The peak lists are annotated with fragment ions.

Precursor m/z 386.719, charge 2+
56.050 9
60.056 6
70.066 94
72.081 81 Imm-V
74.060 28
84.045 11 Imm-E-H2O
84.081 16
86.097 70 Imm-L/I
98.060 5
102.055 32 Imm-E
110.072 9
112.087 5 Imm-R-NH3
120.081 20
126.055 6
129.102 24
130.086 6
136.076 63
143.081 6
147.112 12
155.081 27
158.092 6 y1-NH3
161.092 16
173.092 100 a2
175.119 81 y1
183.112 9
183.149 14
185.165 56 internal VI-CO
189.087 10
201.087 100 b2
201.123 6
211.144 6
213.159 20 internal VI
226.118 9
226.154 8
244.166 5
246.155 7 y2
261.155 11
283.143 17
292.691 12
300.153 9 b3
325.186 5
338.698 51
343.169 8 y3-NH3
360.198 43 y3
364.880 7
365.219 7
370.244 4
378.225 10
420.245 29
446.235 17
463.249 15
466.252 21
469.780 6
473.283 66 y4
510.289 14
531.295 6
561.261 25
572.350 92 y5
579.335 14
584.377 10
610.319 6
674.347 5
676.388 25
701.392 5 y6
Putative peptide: AEVINAR (prob. 99%)
Modifications: none | Molecular formula: C32H57N11O11 | Calculated mass: 771.4239 Da | Explained intensity: 52% | Backbone bonds with an ion: 6 of 6 | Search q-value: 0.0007 | Protein match: Glutathione hydrolase (GGT1, G3N2D8) | Residues: 100-106 | Organism: Bos taurus | Precursor neutral mass: 771.423 Da | Order taken from the database: none

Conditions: The sample was sourced from Bos taurus. Conditions of this sample: strain: German Holstein; material: kidney cortex and medulla; medium: total mixed ration, 15% crude protein. Proteolysis was carried out with trypsin. Tandem mass spectra were obtained on Q Exactive HF.